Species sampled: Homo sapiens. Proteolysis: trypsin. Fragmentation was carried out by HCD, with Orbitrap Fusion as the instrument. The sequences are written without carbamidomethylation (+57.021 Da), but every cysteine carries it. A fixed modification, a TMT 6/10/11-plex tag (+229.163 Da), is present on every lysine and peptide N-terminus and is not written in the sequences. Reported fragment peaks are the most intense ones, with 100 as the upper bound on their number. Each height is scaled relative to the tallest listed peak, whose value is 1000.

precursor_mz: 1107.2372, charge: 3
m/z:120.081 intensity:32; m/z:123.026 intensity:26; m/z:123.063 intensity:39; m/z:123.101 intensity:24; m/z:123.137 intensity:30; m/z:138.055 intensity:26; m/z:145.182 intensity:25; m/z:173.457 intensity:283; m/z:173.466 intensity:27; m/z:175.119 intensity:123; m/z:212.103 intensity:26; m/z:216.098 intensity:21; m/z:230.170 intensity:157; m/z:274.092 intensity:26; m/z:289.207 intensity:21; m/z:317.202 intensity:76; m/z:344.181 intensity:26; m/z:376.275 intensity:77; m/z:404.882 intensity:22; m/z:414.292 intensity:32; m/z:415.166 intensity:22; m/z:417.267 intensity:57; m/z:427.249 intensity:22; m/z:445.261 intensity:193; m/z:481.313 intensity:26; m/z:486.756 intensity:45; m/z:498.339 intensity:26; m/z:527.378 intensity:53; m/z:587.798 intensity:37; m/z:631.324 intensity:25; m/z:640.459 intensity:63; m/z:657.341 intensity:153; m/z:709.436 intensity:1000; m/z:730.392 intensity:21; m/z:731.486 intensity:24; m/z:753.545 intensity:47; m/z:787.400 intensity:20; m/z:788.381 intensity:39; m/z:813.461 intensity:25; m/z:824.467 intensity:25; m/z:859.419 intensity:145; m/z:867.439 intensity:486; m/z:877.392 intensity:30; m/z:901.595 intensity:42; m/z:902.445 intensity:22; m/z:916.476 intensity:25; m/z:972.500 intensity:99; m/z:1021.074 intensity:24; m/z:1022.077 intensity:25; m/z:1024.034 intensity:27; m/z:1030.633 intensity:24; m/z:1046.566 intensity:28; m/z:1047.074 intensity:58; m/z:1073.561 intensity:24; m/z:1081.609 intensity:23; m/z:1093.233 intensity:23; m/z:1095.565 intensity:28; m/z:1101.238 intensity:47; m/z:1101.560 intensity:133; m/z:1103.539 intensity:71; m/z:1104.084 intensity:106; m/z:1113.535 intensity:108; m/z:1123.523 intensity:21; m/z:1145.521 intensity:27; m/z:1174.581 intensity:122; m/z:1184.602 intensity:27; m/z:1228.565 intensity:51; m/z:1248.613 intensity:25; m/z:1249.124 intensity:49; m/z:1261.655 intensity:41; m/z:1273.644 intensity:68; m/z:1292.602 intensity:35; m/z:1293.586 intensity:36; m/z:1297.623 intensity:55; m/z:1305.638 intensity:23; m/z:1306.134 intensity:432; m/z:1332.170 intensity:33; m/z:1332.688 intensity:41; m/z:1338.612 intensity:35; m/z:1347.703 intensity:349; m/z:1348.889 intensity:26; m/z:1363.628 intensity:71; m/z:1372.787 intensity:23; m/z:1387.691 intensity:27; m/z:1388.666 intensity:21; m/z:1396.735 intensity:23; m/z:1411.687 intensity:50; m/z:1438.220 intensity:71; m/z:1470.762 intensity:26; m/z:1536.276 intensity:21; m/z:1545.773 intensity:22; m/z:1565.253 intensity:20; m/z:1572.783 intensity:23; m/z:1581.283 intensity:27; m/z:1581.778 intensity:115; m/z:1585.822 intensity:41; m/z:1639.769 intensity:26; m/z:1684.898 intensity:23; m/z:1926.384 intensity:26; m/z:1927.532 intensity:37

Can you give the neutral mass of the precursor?
Neutral mass = 3 × (m/z − 1.00728) = 3318.690 Da.

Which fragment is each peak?
y6 (709.436); b19²⁺ (1306.134); b2 (445.261); intact tag (230.170); b4 (657.341); b6 (859.419); prec-NH3³⁺ (1101.560); y1 (175.119); b9 (1174.581); y9 (1113.535); b16²⁺ (1104.084); b7 (972.500); b1 (317.202); y23²⁺ (1438.220); b8 (1103.539); b10 (1273.644); b15²⁺ iso1 (1047.074); a2 (417.267); b19-NH3²⁺ (1297.623); y10 (1228.565); b21²⁺ (1411.687); b18²⁺ iso1 (1249.124); prec-H2O³⁺ (1101.238); y11 (1585.822); b5 (788.381); y21²⁺ (1332.170); F immonium (120.081); b16-NH3²⁺ (1095.565); b15²⁺ (1046.566); b11 (1387.691); y15²⁺ (1024.034); internal PN (212.103); y4-NH3 (481.313); y4 (498.339); y13²⁺ (916.476); y7 (824.467); b18²⁺ (1248.613); y16²⁺ (1073.561); y12 (1684.898); internal PDMA (415.166); b2-H2O (427.249); internal NT (216.098); a1 (289.207)

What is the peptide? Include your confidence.
SQPDMAIMAVNTFVKDCEDPNPLIR [0.99]